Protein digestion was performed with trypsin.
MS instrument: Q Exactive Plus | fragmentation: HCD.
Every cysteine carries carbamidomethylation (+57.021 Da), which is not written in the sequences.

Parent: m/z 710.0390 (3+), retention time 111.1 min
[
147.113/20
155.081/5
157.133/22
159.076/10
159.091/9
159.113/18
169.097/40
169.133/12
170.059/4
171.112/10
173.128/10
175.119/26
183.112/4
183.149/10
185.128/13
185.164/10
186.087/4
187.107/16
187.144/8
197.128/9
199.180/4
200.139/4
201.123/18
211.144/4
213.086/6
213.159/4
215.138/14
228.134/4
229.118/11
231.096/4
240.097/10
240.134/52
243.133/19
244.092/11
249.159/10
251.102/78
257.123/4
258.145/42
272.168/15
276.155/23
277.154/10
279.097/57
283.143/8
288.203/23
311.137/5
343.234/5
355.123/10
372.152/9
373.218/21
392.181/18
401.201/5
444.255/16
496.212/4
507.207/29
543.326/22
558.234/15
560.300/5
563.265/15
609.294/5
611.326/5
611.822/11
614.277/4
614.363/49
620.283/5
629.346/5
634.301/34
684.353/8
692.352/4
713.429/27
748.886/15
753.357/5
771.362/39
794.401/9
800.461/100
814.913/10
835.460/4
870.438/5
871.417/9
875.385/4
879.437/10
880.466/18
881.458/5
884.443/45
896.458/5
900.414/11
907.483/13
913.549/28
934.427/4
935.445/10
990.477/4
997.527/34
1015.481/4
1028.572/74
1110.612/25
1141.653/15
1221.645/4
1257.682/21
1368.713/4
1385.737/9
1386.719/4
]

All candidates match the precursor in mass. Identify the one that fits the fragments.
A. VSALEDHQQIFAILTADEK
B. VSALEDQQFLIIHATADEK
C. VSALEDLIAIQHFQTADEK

B, that is, VSALEDQQFLIIHATADEK. How many b and y ions match? 7 for A, 16 for B and 7 for C.

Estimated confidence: 99%
Peaks accounted for: 147.11 (y1); 159.11 (a2); 169.10 (b2-H2O); 187.11 (b2); 240.13 (b3-H2O); 258.15 (b3); 276.16 (y2); 372.15 (internal DQQ); 401.20 (internal SALE); 563.27 (y5); 629.35 (y11++); 634.30 (y6); 748.89 (y13-NH3++); 753.36 (y7-H2O); 771.36 (y7); 814.91 (y14++); 870.44 (y15-H2O++); 871.42 (b8); 879.44 (y15++); 884.44 (y8); 997.53 (y9); 1110.61 (y10); 1257.68 (y11); 1368.71 (y12-NH3); 1385.74 (y12)